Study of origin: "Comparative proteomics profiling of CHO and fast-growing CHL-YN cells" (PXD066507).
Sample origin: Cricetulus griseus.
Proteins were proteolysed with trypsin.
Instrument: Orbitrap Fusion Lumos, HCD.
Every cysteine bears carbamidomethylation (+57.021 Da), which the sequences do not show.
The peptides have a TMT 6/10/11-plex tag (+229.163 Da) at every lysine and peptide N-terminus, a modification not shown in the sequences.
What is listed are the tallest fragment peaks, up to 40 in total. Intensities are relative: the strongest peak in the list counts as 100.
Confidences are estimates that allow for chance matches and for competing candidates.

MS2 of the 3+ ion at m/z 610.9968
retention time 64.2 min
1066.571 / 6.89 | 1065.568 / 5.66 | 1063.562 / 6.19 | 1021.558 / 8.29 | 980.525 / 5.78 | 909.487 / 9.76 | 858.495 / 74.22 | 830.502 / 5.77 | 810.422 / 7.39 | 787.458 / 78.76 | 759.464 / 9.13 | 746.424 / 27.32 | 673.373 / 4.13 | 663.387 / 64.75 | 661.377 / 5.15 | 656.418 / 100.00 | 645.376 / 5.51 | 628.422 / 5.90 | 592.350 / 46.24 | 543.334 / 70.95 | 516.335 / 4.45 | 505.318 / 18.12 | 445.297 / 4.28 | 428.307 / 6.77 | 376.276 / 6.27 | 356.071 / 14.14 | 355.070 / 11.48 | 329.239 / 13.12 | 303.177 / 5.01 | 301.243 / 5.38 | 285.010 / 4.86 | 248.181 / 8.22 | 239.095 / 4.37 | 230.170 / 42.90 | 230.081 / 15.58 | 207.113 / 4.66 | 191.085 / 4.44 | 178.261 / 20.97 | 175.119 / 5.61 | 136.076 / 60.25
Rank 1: VVDLMAYM[Oxidation]ASKE
Assignment confidence: confident
Elemental formula: C75[13C]8H137N15[15N]2O24S2
Calculated monoisotopic mass: 1829.9673 Da
Precursor mass error: +0.7 ppm
Explained intensity: 83%
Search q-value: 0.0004
Measured neutral mass: 1829.969 Da
Peak assignments: 505.32 (y2), 592.35 (y3), 663.39 (y4), 810.42 (y5), 329.24 (b1), 428.31 (b2), 543.33 (b3), 656.42 (b4), 787.46 (b5), 858.50 (b6), 1021.56 (b7), 645.38 (y4-H2O), 746.42 (y5-CH4SO), 909.49 (y6-CH4SO), 980.53 (y7-CH4SO), 301.24 (a1), 628.42 (a4), 759.46 (a5), 830.50 (a6), 445.30 (internal SK), 516.34 (internal ASK), 136.08 (Y immonium), 230.17 (whole tag)